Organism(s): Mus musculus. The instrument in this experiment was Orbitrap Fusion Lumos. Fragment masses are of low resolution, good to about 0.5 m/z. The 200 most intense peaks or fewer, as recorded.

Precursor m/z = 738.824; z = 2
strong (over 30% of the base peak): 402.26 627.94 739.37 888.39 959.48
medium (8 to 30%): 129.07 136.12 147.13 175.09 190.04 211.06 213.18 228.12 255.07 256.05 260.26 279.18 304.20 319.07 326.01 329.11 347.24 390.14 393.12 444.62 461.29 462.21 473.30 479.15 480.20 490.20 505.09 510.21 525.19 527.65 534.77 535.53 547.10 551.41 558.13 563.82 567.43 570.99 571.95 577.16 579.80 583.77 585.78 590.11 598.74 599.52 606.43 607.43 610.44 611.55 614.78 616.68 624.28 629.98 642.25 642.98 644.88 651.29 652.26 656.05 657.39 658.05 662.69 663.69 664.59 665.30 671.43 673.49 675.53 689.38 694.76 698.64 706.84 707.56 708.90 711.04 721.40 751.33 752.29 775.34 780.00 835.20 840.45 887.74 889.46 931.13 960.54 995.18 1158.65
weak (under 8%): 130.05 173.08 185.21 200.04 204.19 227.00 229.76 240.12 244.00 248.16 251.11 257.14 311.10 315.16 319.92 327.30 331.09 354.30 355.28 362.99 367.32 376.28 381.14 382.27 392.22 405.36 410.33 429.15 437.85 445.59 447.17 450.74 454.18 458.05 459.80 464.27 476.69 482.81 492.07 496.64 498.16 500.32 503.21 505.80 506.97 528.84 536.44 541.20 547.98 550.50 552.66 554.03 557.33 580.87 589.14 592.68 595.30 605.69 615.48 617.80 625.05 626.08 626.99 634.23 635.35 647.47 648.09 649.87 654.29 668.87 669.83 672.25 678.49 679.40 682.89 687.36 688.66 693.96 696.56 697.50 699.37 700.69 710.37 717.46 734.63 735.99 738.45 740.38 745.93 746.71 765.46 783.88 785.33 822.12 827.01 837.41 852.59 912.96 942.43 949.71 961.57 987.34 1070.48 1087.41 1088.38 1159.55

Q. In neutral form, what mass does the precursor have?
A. 1475.633 Da, from (m/z − 1.00728) × 2.

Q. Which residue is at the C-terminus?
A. Arginine, written R.

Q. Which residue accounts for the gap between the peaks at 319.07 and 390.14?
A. For a gap of 71.07, the match is alanine (A), with residue mass 71.04.

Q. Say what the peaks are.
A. y1 +R = 175.09, y2 +E = 304.20, y5 +TAT = 577.16, y7 +SS = 751.33, y8 +H = 888.39, y9 +A = 959.48, y9 2+ = 480.20, y10 +Q = 1087.41, b1 +(ac)-M(ox) = 190.04, b2 +E = 319.07, b3 +A = 390.14, b5 +QA = 589.14, a4 = 490.20, y8 M+1 = 889.46, y9 M+1 = 960.54

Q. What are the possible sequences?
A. (ac)-M(ox)EAQAHSSTATER [99%]

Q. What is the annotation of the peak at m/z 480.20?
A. m/z: 480.20 | Ion: y9 2+ | Description: the last 9 residues (AHSSTATER), charge 2+